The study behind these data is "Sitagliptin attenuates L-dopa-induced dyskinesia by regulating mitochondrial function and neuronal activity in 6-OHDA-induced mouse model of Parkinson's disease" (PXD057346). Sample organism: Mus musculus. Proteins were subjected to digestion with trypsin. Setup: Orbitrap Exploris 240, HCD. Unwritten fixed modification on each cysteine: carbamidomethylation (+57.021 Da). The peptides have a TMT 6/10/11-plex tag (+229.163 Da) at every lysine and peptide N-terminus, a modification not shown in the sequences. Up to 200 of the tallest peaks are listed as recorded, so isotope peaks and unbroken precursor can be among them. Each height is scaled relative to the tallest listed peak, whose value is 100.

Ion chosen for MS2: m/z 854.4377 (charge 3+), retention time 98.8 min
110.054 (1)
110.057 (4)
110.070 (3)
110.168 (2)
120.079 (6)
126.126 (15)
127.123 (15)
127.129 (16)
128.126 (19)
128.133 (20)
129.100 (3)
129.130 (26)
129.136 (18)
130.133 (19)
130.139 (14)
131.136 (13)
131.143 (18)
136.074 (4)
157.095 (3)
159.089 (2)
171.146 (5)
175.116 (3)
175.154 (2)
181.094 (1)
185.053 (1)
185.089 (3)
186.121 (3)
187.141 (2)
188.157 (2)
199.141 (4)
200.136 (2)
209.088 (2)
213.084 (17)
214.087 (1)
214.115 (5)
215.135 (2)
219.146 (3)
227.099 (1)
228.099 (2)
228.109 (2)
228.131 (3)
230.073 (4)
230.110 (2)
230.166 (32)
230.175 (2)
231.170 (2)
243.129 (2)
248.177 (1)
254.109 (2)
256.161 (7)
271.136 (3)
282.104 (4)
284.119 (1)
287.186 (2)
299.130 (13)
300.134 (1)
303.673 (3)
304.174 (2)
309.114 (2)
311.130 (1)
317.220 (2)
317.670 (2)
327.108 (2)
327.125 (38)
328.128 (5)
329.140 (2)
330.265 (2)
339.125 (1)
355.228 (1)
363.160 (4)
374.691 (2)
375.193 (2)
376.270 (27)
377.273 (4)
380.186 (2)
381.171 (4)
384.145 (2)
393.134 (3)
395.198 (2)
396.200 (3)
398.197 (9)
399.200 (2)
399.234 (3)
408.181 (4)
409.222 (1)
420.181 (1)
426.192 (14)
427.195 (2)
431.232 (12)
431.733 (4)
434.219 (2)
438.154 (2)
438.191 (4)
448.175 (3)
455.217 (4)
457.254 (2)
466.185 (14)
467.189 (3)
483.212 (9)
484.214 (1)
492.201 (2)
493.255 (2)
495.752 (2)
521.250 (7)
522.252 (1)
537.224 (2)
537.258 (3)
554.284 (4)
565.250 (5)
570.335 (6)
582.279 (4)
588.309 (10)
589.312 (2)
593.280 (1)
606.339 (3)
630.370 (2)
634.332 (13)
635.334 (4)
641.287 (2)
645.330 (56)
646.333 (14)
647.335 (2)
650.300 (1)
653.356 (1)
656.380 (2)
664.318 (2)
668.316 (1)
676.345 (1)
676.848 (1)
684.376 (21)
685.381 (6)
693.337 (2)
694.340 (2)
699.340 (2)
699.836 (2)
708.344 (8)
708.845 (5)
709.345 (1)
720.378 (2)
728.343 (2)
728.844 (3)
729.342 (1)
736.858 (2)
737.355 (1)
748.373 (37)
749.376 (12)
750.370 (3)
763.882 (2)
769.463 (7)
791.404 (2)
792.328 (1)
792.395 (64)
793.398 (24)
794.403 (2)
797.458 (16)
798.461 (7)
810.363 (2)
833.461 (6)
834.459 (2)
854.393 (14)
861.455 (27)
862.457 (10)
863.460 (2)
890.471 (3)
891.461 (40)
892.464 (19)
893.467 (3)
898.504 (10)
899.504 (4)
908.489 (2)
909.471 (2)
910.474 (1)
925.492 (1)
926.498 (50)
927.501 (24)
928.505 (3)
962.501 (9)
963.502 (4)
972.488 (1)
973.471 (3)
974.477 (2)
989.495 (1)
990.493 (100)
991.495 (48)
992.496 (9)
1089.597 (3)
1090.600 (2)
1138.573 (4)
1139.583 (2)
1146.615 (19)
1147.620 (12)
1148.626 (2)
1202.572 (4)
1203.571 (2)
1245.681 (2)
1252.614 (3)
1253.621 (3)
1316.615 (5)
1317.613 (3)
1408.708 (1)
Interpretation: GM[Oxidation]SLNLEPDNVGVVVFGN[Ammonia-loss]DK [0.75]
Assigned peaks: 990.493 (b7) | 792.395 (y5) | 645.330 (y4) | 926.498 (b7-CH4SO) | 991.495 (b7 M+1) | 891.461 (y6) | 327.125 (int. PDN) | 748.373 (b5) | 230.166 (tag ion) | 376.270 (y1) | 861.455 (b6) | 129.130 (reporter ion) | 927.501 (b7-CH4SO M+1) | 793.398 (y5 M+1) | 684.376 (b5-CH4SO) | 128.133 (reporter ion) | 892.464 (y6 M+1) | 128.126 (reporter ion) | 1146.615 (y9) | 130.133 (reporter ion) | 131.143 (reporter ion) | 129.136 (reporter ion) | 127.129 (reporter ion) | 797.458 (b6-CH4SO) | 126.126 (reporter ion) | 127.123 (reporter ion) | 426.192 (int. PDNV) | 130.139 (reporter ion) | 646.333 (y4 M+1) | 131.136 (reporter ion) | 634.332 (b4) | 1147.620 (y9 M+1) | 749.376 (b5 M+1) | 862.457 (b6 M+1) | 588.309 (y3) | 992.496 (b7 M+2) | 962.501 (a7) | 483.212 (int. PDNVG) | 798.461 (b6-CH4SO M+1) | 256.161 (int. VGV) | 521.250 (b3) | 120.079 (immonium F) | 833.461 (a6) | 685.381 (b5-CH4SO M+1) | 570.335 (b4-CH4SO) | 328.128 (int. PDN M+1) | 1316.615 (b10) | 1202.572 (b9) | 377.273 (y1 M+1) | 963.502 (a7 M+1) | 635.334 (b4 M+1) | 582.279 (int. PDNVGV) | 1138.573 (b9-CH4SO) | 1317.613 (b10 M+1) | 271.136 (int. NVG) | 928.505 (b7-CH4SO M+2) | 973.471 (b7-NH3) | 606.339 (a4) | 893.467 (y6 M+2) | 1089.597 (y8) | 1253.621 (b10-CH4SO M+1) | 1252.614 (b10-CH4SO) | 457.254 (b3-CH4SO) | 231.170 (tag ion M+1) | 1139.583 (b9-CH4SO M+1) | 647.335 (y4 M+2) | 834.459 (a6 M+1) | 427.195 (int. PDNV M+1) | 287.186 (b1) | 1090.600 (y8 M+1) | 1203.571 (b9 M+1) | 434.219 (b2) | 1148.626 (y9 M+2) | 589.312 (y3 M+1) | 1245.681 (y10) | 794.403 (y5 M+2) | 720.378 (a5) | 863.460 (b6 M+2) | 974.477 (b7-NH3 M+1) | 493.255 (a3) | 329.140 (int. DNV) | 972.488 (b7-H2O) | 1408.708 (b12-CH4SO) | 522.252 (b3 M+1) | 355.228 (int. VGVV) | 484.214 (int. PDNVG M+1)